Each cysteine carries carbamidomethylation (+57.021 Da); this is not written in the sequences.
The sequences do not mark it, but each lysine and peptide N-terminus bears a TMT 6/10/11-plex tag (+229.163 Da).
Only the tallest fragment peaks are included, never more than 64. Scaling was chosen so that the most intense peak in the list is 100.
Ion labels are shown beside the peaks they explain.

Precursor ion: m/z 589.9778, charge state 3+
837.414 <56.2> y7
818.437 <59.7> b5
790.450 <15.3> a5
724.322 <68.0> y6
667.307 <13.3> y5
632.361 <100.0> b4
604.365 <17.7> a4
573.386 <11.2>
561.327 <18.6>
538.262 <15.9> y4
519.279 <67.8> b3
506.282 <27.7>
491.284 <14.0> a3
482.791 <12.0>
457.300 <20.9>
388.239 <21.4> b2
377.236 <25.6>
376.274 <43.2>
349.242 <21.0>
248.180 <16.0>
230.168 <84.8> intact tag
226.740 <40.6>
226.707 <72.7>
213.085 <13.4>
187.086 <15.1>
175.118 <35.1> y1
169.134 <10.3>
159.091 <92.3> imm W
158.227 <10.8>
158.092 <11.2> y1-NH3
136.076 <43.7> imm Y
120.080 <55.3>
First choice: ASMIWIIGEYAER
Match confidence: firm, 99%
Other contenders: none found
Modified residues: only the fixed ones | Elemental formula: C78[13C]4H127N18[15N]O22S | Error: -6.4 ppm | Backbone bonds with an ion: 9 of 12 | Neutral mass: 1766.912 Da

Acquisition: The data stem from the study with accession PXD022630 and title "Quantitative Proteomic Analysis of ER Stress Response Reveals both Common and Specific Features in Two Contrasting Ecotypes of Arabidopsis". The sample under study is from Arabidopsis thaliana. Peptides were generated by digestion with trypsin. The instrument was Q Exactive, and the fragmentation method was HCD.